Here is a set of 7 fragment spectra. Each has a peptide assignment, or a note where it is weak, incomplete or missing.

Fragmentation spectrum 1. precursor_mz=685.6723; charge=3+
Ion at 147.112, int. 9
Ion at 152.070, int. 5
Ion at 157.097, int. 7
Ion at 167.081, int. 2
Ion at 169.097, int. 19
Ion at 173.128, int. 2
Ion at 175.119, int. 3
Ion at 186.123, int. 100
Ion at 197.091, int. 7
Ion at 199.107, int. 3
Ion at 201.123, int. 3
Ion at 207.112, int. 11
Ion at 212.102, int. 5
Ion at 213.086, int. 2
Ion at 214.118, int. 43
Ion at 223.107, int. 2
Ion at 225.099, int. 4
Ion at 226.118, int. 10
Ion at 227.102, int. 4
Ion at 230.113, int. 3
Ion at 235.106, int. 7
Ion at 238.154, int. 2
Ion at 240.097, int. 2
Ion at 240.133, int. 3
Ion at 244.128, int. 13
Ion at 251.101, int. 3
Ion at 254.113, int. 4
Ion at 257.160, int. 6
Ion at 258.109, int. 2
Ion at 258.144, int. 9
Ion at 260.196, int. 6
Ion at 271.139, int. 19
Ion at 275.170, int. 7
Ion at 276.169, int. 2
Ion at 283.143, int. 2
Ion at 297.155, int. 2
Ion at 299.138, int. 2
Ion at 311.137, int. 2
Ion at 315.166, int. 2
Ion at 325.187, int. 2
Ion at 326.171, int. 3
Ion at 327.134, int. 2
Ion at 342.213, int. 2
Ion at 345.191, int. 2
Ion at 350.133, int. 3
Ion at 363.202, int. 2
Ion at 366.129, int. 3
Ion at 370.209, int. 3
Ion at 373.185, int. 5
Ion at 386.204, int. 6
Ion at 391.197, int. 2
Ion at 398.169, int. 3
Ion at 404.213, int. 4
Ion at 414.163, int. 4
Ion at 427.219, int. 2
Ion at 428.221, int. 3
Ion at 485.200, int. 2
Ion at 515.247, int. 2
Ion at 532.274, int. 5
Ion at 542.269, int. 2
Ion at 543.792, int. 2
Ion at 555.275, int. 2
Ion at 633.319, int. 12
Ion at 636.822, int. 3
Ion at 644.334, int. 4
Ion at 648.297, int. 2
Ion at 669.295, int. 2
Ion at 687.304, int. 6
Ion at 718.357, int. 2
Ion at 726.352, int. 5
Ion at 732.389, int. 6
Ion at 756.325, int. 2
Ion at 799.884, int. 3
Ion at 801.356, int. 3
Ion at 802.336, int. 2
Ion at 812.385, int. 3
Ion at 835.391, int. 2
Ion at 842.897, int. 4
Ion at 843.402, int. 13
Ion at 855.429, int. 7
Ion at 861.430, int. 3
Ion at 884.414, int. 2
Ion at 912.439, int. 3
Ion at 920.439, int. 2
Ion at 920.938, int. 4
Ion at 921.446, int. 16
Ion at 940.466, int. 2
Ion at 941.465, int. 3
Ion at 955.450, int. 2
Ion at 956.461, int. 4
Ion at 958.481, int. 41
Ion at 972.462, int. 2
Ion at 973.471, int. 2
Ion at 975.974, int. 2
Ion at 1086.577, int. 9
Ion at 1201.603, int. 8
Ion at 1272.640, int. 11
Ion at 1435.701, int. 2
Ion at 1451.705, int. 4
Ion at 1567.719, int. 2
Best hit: no reliable match

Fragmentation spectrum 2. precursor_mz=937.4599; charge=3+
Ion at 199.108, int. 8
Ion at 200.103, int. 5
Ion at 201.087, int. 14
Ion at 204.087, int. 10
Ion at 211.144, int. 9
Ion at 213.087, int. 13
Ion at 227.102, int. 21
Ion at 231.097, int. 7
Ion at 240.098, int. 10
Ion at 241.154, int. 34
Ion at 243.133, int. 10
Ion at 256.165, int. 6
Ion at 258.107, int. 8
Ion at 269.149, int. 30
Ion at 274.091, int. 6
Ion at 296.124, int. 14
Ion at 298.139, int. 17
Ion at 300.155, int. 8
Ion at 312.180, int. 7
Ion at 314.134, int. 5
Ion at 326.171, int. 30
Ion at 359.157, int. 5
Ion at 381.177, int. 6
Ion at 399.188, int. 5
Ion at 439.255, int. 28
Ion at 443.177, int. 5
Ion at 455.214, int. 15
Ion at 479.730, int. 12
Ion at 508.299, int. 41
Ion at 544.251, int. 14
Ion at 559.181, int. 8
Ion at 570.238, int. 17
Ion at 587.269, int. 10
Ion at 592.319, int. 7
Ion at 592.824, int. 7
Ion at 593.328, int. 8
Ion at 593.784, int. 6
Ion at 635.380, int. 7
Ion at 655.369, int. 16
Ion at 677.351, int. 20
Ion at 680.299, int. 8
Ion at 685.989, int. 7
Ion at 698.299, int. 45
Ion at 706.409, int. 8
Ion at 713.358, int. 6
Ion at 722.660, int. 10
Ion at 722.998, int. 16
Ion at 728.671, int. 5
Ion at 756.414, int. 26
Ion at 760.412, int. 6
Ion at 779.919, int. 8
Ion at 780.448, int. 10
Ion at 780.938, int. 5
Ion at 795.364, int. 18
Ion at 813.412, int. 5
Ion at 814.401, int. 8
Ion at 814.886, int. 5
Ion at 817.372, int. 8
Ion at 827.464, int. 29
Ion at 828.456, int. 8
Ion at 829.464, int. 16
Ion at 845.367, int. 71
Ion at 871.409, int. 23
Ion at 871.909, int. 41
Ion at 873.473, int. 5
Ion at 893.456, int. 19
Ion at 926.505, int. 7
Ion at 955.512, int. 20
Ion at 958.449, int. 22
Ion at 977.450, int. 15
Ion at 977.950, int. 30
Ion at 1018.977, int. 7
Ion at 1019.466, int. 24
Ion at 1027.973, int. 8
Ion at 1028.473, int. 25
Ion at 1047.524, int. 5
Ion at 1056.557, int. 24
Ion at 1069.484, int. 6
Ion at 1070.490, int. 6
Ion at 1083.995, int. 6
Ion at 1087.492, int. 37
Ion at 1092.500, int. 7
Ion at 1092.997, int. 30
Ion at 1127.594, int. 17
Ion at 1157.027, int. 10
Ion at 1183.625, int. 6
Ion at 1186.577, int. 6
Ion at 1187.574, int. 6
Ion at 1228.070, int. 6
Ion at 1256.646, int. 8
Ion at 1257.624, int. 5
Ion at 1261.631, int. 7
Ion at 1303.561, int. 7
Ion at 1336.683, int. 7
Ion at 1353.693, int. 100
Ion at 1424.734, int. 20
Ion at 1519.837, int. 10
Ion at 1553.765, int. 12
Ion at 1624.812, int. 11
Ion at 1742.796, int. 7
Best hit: (+26.02)-LEGEDQFLEVAEAPEATQATFPVHR
Confidence: 90%
Precursor mass error: +0.7 ppm
Cleavages seen: 21 of 24
Interpreted peaks:
PE-CO internal	199.108
QA internal	200.103
AE internal	201.087
PE internal	227.102
a(2)	241.154
LE internal	243.133
b(2)	269.149
EAP internal	298.139
EVA internal	300.155
y(2)	312.180
b(3)	326.171
PEAT internal	399.188
b(4)	455.214
y(4)	508.299
b(5)	570.238
y(5)	655.369
y(12)(2+)	677.351
b(6)	698.299
y(6)	756.414
a(7)	817.372
y(7)	827.464
b(7)	845.367
y(8)	955.512
b(8)	958.449
y(9)	1056.557
b(9)-H2O	1069.484
b(9)-H2O iso1	1070.490
b(9)	1087.492
y(10)	1127.594
b(10)	1186.577
b(10) iso1	1187.574
y(11)	1256.646
y(12)	1353.693
y(13)	1424.734
y(14)	1553.765
y(15)	1624.812

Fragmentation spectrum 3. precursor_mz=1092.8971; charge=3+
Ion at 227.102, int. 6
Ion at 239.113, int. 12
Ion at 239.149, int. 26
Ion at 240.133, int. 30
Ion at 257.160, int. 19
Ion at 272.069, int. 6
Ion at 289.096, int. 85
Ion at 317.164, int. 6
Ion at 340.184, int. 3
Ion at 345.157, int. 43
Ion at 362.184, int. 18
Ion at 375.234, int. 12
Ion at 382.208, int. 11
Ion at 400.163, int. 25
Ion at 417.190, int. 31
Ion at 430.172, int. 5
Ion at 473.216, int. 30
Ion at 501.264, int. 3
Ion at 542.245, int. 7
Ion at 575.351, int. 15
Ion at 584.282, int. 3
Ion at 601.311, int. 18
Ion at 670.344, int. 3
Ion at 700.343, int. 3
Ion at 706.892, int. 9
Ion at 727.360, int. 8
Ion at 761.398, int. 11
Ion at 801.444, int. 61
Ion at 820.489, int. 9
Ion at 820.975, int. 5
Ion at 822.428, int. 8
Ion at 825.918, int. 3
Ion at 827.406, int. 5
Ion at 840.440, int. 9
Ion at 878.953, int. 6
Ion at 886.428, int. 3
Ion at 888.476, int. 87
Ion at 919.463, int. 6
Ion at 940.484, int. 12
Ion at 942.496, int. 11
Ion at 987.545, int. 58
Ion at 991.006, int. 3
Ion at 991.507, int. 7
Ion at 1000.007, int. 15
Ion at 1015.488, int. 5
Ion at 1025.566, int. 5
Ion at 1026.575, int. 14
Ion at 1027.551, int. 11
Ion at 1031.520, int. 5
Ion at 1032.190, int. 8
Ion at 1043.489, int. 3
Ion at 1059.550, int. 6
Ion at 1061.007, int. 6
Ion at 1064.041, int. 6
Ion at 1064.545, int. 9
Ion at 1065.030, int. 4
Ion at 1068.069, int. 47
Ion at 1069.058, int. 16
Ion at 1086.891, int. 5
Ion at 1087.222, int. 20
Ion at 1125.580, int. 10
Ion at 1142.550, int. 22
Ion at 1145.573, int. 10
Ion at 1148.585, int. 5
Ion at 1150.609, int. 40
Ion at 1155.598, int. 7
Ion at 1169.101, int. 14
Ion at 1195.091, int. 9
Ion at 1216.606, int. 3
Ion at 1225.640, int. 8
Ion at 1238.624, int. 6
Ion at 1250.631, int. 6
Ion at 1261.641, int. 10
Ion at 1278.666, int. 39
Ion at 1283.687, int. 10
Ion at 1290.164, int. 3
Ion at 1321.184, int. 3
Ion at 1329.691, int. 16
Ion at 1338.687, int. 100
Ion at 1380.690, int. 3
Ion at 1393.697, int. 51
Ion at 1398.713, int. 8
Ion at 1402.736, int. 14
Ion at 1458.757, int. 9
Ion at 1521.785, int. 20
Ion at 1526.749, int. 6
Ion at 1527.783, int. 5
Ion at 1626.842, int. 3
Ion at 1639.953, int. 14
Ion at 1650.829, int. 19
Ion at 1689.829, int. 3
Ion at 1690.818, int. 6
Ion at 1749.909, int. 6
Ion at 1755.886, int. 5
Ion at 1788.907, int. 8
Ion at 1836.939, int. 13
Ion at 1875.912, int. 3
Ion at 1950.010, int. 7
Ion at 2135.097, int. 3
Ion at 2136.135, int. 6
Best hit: ALC(+57.02)QKPEISN(+0.98)GKLSVEKDQYVSPETVTVR
Confidence: 99%
Precursor mass error: -0.4 ppm
Cleavages seen: 22 of 28
Interpreted peaks:
PE internal	227.102
y(2)-NH3	257.160
C(+57.02)Q internal	289.096
a(3)	317.164
PEI internal	340.184
b(3)	345.157
y(3)	375.234
C(+57.02)QK internal	417.190
b(4)	473.216
PEISN(+0.98) internal	542.245
y(5)	575.351
b(5)-NH3	584.282
b(5)	601.311
y(13)(2+)	761.398
y(7)	801.444
y(14)(2+)	825.918
b(7)	827.406
y(8)	888.476
b(8)	940.484
b(17)(2+)	942.496
y(9)	987.545
b(18)-H2O(2+)	991.006
b(18)-H2O(2+) iso1	991.507
b(18)(2+)	1000.007
y(27)(3+)	1031.520
y(19)-NH3(2+)	1059.550
b(19)(2+)	1064.041
b(19)(2+) iso1	1064.545
y(19)(2+)	1068.069
precursor-H2O(3+)	1086.891
precursor-NH3(3+)	1087.222
y(20)(2+)	1125.580
b(10)	1142.550
b(20)(2+)	1145.573
y(10)	1150.609
y(21)(2+)	1169.101
y(22)(2+)	1225.640
b(22)(2+)	1238.624
y(11)-NH3	1261.641
y(11)	1278.666
y(23)(2+)	1290.164
y(24)-H2O(2+)	1329.691
y(24)(2+)	1338.687
y(12)	1393.697
y(25)(2+)	1402.736
y(13)	1521.785
b(14)	1527.783
b(15)	1626.842
y(14)	1650.829
y(15)	1749.909
b(16)	1755.886
y(16)	1836.939
y(17)	1950.010

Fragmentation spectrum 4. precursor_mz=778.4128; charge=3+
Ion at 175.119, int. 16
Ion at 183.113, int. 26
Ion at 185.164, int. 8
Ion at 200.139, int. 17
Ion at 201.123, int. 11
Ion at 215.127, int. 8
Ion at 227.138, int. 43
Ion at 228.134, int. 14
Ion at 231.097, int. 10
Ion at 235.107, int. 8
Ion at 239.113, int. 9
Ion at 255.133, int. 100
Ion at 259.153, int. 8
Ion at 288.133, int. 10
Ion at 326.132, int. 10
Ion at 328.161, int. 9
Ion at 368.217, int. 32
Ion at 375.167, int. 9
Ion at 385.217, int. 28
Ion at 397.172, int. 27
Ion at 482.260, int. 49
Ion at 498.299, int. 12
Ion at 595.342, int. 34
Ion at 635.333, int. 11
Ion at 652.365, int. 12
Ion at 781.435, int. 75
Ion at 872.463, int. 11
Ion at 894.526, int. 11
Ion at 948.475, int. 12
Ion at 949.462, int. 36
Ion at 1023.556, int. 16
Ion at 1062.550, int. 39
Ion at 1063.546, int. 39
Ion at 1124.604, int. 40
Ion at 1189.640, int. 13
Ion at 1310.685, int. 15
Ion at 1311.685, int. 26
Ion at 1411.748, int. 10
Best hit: (+26.02)-LDLNLGAQATWTELPWLHTK
Confidence: 90%
Precursor mass error: -2.1 ppm
Cleavages seen: 13 of 19
Interpreted peaks:
LN-CO internal	200.139
a(2)	227.138
LN internal	228.134
TE internal	231.097
HT internal	239.113
b(2)	255.133
TW internal	288.133
GAQA internal	328.161
b(3)	368.217
y(3)	385.217
b(4)	482.260
y(4)	498.299
b(5)	595.342
b(6)-NH3	635.333
b(6)	652.365
y(6)	781.435
y(7)	894.526
b(10)	1023.556
y(9)	1124.604
b(12)	1310.685
y(11)	1411.748

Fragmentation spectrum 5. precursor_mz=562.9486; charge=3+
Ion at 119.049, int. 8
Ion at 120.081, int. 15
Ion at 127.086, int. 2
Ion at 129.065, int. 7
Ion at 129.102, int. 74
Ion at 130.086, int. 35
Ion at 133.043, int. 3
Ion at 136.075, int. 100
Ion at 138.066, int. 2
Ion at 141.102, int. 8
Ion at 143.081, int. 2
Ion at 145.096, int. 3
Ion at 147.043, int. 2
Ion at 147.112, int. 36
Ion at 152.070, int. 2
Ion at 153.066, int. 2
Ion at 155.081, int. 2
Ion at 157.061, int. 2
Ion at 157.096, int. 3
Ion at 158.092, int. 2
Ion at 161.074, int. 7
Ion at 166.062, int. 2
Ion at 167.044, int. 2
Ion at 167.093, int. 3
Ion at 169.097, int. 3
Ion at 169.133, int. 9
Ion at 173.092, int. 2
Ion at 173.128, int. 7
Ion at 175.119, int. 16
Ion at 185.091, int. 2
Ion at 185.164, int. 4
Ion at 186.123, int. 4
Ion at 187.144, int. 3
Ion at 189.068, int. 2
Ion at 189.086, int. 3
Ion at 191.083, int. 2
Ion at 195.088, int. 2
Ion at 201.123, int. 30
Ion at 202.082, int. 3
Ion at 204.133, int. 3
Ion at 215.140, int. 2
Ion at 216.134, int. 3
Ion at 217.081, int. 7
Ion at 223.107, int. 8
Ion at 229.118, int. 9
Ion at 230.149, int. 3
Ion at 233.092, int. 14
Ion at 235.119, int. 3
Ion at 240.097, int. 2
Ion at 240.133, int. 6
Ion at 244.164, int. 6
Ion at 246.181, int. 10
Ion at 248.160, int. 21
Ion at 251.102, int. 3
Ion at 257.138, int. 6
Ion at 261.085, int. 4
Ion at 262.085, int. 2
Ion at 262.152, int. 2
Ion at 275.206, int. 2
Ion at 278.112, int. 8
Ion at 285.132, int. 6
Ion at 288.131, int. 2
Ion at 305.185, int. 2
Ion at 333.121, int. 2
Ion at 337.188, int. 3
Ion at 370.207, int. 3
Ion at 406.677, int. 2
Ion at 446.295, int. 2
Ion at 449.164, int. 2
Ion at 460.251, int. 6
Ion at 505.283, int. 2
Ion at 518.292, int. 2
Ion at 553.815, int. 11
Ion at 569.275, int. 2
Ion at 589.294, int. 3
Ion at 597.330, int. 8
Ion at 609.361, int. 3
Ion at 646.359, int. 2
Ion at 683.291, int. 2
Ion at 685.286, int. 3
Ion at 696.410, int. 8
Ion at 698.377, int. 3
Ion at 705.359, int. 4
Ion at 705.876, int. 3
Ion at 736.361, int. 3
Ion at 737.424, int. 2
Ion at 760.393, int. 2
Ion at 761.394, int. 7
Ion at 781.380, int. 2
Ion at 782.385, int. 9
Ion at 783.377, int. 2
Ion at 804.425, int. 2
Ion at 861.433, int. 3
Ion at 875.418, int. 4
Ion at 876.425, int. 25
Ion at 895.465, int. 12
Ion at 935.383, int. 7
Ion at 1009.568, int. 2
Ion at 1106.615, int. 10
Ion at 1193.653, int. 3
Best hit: YNSESPSK(+57.02)QYSLVK
Confidence: 75%
Interpreted peaks:
y(1)-H2O	129.102
y(1)-NH3	130.086
imm Y	136.075
y(1)	147.112
y(4)-NH3(2+)	215.140
y(2)	246.181
b(2)-NH3	261.085
b(2)	278.112
y(5)(2+)	305.185
PSK(+57.02) internal	370.207
y(4)	446.295
y(8)(2+)	505.283
y(9)(2+)	553.815
y(10)(2+)	597.330
y(5)	609.361
y(12)(2+)	705.359
y(6)	737.424
y(8)	1009.568
y(9)	1106.615
y(10)	1193.653

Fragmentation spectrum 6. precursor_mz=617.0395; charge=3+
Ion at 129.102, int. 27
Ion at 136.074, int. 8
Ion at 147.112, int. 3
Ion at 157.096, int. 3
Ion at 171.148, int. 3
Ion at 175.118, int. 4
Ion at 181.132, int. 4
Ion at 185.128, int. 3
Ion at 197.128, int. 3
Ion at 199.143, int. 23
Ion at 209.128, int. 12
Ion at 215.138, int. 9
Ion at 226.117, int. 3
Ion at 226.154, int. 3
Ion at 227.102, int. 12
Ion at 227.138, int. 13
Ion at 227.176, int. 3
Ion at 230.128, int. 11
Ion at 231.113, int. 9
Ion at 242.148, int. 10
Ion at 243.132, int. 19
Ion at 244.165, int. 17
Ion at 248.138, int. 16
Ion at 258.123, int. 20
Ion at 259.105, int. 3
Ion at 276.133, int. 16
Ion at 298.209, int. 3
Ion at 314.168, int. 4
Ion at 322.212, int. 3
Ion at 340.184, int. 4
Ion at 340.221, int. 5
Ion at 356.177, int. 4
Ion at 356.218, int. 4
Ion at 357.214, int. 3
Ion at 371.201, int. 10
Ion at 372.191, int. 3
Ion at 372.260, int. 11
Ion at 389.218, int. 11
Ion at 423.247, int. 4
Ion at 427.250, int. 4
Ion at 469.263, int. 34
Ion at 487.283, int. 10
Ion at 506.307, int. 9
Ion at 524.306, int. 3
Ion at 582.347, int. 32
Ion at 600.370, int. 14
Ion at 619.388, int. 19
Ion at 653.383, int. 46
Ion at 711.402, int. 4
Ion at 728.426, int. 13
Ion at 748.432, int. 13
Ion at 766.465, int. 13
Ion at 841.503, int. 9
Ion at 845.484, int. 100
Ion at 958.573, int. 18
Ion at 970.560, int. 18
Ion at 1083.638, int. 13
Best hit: (+26.02)-LSLEIALLELQIDKPK
Confidence: 90%
Precursor mass error: -0.3 ppm
Cleavages seen: 14 of 15
Interpreted peaks:
y(1)-H2O	129.102
y(1)	147.112
IA internal	185.128
a(2)	199.143
b(2)-H2O	209.128
LE-CO internal	215.138
y(2)-H2O	226.154
b(2)	227.138
LL internal	227.176
LQ internal	242.148
LE internal	243.132
y(2)	244.165
IAL internal	298.209
EIA internal	314.168
b(3)-H2O	322.212
b(3)	340.221
LEI internal	356.218
IDK internal	357.214
y(3)	372.260
LEIA internal	427.250
b(4)	469.263
y(4)	487.283
b(5)	582.347
y(5)	600.370
b(6)	653.383
y(6)-NH3	711.402
y(6)	728.426
b(7)	766.465
y(7)	841.503
y(8)	970.560
y(9)	1083.638

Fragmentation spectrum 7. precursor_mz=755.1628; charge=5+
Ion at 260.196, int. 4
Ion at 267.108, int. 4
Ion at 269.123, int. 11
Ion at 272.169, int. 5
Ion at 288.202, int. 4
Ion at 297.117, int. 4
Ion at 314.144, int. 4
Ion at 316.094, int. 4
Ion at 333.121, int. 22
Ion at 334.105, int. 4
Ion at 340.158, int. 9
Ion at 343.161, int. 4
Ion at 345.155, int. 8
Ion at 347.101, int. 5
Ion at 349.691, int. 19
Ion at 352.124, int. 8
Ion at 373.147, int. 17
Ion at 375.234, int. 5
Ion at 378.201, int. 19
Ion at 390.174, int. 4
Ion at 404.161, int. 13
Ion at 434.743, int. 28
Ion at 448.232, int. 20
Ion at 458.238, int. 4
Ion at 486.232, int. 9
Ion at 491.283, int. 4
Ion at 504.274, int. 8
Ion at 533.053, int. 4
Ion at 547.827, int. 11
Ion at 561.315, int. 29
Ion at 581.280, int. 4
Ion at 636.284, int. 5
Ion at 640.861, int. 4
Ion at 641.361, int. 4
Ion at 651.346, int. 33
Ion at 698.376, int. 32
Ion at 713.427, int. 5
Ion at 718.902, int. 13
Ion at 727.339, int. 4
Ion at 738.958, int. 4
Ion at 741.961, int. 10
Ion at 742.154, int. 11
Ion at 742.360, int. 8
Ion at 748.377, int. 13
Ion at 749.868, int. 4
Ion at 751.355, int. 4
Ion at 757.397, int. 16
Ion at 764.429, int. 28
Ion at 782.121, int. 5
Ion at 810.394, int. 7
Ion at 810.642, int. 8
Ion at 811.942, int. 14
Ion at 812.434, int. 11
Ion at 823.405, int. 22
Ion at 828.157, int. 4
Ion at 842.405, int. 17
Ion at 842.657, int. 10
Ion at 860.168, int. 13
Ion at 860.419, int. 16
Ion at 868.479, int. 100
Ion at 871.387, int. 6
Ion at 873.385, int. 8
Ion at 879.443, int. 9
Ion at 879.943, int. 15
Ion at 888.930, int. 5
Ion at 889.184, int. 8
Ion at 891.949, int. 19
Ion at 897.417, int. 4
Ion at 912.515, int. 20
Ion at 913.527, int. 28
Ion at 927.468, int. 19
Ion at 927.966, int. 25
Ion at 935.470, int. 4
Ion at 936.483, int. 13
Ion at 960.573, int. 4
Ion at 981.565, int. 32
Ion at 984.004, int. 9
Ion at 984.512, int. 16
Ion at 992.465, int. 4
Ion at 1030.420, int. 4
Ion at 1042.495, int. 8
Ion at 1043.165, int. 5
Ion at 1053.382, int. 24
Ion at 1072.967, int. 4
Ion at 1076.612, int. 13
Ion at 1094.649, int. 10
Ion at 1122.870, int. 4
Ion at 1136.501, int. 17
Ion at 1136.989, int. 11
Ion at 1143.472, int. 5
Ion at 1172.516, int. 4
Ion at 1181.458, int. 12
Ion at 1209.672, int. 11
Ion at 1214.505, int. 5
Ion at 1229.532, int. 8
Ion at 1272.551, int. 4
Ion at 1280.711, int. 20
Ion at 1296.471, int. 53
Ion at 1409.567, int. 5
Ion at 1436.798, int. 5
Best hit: M(+15.99)ANAGAIC(+57.02)C(+57.02)HLSEDKQLAC(+57.02)GEGVADLIIGHLC(+57.02)IR isolated at M+3
Confidence: 95%
Cleavages seen: 18 of 33
Interpreted peaks:
b(3)-CH4SO	269.123
y(2)	288.202
ANAG internal	314.144
b(3)-NH3	316.094
b(3)	333.121
b(4)-CH4SO	340.158
GEGV internal	343.161
AIC(+57.02) internal	345.155
C(+57.02)GE internal	347.101
y(5)(2+)	349.691
y(6)(2+)	378.201
b(4)	404.161
y(7)(2+)	434.743
y(3)	448.232
y(8)(2+)	491.283
y(9)(2+)	547.827
y(4)	561.315
y(11)(2+)	640.861
y(11)(2+) iso1	641.361
y(5)	698.376
y(13)(2+)	718.902
y(15)(2+)	811.942
y(7)	868.479
y(16)(2+)	891.949
y(17)(2+)	927.468
y(17)(2+) iso1	927.966
y(25)(3+)	935.470
y(8)	981.565
y(18)(2+)	984.004
y(18)(2+) iso1	984.512
y(9)	1094.649
y(10)	1209.672
y(11)	1280.711
y(13)	1436.798

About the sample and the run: Digested with trypsin.